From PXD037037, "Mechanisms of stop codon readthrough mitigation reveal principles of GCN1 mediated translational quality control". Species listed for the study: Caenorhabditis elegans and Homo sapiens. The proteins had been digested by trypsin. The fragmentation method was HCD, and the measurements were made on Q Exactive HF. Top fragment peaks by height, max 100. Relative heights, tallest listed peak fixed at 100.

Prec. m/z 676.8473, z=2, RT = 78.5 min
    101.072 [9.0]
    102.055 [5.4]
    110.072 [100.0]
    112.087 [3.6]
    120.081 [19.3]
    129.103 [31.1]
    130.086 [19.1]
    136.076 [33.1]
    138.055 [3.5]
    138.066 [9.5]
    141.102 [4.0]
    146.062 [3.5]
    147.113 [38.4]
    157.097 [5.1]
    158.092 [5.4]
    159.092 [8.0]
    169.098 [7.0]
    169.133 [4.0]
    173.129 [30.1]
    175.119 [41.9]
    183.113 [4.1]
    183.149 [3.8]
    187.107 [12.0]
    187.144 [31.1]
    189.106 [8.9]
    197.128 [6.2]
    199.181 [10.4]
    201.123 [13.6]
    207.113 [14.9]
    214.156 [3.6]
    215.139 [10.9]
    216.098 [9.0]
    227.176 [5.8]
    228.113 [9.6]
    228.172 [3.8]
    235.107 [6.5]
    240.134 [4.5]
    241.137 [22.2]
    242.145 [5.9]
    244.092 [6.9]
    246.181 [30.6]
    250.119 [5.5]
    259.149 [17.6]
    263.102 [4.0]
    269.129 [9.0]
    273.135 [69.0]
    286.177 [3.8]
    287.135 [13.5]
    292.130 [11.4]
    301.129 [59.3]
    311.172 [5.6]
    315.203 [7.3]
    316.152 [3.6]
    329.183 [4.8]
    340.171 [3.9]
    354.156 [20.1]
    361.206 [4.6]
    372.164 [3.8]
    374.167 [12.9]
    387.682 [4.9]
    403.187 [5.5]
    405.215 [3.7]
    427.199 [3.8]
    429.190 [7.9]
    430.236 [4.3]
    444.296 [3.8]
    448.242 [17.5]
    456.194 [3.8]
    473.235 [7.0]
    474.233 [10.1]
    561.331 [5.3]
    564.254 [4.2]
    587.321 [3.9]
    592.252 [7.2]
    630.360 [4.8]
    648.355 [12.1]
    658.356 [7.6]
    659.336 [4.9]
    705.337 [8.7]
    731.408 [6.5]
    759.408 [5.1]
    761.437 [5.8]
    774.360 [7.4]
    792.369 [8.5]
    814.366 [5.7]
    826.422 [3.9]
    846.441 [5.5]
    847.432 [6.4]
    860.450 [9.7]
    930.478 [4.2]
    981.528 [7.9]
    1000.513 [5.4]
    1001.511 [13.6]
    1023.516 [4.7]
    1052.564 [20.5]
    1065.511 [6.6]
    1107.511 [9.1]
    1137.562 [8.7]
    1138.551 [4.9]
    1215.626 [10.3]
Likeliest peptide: HYAGYLSISDVK 99%
Molecular formula: C62H93N15O19
Error: +2.1 ppm
Bond coverage: 11 of 11
Source protein: Carboxypeptidase (ctsa-4.2, O76725)
Protein's organism: Caenorhabditis elegans
Neutral mass: 1351.680 Da
Stretches of unproven order: none
What each peak is:
147.113  y_1
246.181  y_2
361.206  y_3
448.242  y_4
561.331  y_5
648.355  y_6
761.437  y_7
981.528  y_9
1052.564  y_10
1215.626  y_11
301.129  b_2
372.164  b_3
429.190  b_4
592.252  b_5
705.337  b_6
792.369  b_7
1107.511  b_10
129.103  y_1-H2O
130.086  y_1-NH3
228.172  y_2-H2O
430.236  y_4-H2O
354.156  b_3-H2O
774.360  b_7-H2O
387.682  b_7-H2O++
273.135  a_2
564.254  a_5
173.129  internal LS-CO
183.113  internal LS-H2O
201.123  internal LS
207.113  internal YA-CO
235.107  internal YA
292.130  internal YAG
316.152  internal ISD
405.215  internal AGYL
110.072  immonium H
136.076  immonium Y